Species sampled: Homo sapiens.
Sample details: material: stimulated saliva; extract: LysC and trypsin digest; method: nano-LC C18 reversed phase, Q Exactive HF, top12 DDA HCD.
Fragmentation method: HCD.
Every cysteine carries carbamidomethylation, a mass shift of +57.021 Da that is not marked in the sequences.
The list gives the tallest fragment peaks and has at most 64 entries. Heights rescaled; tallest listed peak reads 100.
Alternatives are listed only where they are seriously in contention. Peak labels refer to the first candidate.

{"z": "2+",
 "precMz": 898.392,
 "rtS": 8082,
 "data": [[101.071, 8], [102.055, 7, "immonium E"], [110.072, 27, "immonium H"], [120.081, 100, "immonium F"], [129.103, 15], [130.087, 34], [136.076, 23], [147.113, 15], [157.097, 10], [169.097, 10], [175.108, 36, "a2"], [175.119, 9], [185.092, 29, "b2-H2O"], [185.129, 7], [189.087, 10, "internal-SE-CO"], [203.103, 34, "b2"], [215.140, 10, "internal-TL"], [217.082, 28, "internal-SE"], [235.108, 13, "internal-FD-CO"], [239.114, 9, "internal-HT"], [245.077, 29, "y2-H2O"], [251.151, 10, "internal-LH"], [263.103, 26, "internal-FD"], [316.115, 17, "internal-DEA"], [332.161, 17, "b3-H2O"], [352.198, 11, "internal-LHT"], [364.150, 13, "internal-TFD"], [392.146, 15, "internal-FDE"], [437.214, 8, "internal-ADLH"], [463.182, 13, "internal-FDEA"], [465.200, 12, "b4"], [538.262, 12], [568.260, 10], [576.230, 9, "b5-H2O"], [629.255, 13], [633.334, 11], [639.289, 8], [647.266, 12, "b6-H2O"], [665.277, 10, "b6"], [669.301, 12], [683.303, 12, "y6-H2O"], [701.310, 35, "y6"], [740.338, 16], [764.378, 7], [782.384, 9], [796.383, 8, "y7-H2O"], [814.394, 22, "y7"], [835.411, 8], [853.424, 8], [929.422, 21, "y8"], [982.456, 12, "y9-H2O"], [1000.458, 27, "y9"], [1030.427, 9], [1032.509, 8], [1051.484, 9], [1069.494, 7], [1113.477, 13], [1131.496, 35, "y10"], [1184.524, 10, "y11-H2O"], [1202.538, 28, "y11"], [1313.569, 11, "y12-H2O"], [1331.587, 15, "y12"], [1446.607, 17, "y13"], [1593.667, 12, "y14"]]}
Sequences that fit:
- TTFDEAMADLHTLSED | 99%
Mods: none; Formula: C75H114N18O31S; Calculated mass: 1794.7618 Da; Backbone bonds with an ion: 9 of 15; From protein: 14-3-3 protein sigma (SFN, P31947); Position in protein: 196-211; Species: Homo sapiens; Neutral mass: 1794.769 Da; Residues whose order the peaks leave open: H11-D16